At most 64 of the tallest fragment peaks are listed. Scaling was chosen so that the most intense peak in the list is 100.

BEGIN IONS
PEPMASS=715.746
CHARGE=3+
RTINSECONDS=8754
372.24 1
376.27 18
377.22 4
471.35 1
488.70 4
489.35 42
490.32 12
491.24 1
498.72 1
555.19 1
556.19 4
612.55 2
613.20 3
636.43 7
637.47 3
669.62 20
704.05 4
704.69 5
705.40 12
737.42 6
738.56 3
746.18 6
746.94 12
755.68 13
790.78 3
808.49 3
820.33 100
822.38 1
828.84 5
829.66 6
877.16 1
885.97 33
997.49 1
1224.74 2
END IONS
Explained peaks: {"376.27": "y1 +K(+229.16)", "489.35": "y2 +L", "636.43": "y3 +F", "737.42": "y4 +T", "808.49": "y5 +A", "372.24": "b2 +(+229.16)-AA", "669.62": "b11++", "755.68": "b13++ +AT", "828.84": "b14++ +F", "885.97": "b15++ +L", "820.33": "b14-H2O++", "377.22": "y1 isotope", "490.32": "y2 isotope", "637.47": "y3 isotope", "738.56": "y4 isotope"}
First choice: (+229.16)-AAPAEPTELDLATFLK(+229.16)
Confidence: very strong, 99%
Modified residues: a TMT 6/10/11-plex tag on the N-terminus and a TMT 6/10/11-plex tag on K16
Matched intensity: 79%
Protein match: Hyaluronan/mRNA-binding protein domain-containing protein (PAPYR_10430, A0ABQ8U5Z8)
Species: Paratrimastix pyriformis
Neutral mass: 2144.216 Da

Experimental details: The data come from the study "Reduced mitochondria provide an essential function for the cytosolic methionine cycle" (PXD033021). Species sampled: Paratrimastix pyriformis. Digestion of the proteins employed trypsin. Fragmentation by CID; spectra measured on Orbitrap Fusion. Fragment masses are of low resolution, good to about 0.5 m/z.